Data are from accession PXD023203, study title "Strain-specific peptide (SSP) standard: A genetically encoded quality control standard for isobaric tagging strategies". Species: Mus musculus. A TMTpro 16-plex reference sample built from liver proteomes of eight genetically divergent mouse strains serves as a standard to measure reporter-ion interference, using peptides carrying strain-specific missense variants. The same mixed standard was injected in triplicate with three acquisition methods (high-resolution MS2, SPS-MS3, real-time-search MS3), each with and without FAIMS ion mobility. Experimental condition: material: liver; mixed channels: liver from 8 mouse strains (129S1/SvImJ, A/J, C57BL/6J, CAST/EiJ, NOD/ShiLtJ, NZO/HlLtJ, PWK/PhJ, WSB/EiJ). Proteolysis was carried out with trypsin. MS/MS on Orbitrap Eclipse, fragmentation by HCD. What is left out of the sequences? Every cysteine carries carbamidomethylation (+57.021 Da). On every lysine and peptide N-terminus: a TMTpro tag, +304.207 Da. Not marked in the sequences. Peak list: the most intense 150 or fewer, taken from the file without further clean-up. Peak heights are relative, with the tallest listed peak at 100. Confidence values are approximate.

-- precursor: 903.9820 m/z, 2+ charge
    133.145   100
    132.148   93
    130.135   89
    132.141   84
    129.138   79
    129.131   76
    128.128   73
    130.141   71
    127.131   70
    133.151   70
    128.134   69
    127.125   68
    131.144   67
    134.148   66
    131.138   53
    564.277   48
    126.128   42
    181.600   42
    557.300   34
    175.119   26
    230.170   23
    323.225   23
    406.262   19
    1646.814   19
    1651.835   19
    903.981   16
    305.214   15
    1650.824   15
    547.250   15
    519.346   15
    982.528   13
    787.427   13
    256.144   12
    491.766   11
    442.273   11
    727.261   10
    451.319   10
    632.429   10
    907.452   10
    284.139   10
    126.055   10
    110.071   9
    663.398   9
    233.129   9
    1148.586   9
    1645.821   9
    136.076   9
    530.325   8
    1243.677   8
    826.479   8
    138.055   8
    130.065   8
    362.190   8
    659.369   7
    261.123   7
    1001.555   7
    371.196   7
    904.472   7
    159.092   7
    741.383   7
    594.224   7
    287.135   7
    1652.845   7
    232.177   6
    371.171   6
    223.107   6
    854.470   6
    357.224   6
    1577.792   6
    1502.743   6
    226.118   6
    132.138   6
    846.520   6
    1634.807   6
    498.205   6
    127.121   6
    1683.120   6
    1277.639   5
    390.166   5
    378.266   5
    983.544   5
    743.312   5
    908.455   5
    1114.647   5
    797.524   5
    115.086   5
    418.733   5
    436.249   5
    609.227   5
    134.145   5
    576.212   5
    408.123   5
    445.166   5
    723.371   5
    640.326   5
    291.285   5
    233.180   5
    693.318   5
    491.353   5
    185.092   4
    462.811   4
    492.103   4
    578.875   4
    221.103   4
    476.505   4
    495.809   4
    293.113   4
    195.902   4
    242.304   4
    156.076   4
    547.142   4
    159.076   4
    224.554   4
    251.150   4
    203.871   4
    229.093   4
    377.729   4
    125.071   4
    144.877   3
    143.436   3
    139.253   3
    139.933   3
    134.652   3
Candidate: PQEQLTLEPYER
Estimated confidence: confident, 99%
Calculated mass: 1805.9484 Da
Precursor mass error: +0.6 ppm
Intensity explained: 68%
Backbone bonds with an ion: 8 of 11
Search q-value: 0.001
Order taken from the database: P1-Q2, P9-E11
Assigned peaks: [(175.119, "y1"), (564.277, "y4"), (693.318, "y5"), (907.452, "y7"), (1148.586, "y9"), (1277.639, "y10"), (530.325, "b2"), (659.369, "b3"), (787.427, "b4"), (1001.555, "b6"), (1114.647, "b7"), (1243.677, "b8"), (287.135, "y2-NH3"), (547.250, "y4-NH3"), (983.544, "b6-H2O"), (903.981, "p^2"), (390.166, "EPY internal"), (136.076, "imm(Y)"), (305.214, "cleaved tag"), (126.128, "reporter ion"), (127.121, "reporter ion"), (127.125, "reporter ion"), (127.131, "reporter ion"), (128.128, "reporter ion"), (128.134, "reporter ion"), (129.131, "reporter ion"), (129.138, "reporter ion"), (130.135, "reporter ion"), (130.141, "reporter ion"), (131.138, "reporter ion"), (131.144, "reporter ion"), (132.138, "reporter ion"), (132.141, "reporter ion"), (132.148, "reporter ion"), (133.145, "reporter ion"), (133.151, "reporter ion"), (134.145, "reporter ion"), (134.148, "reporter ion"), (908.455, "y7 isotope")]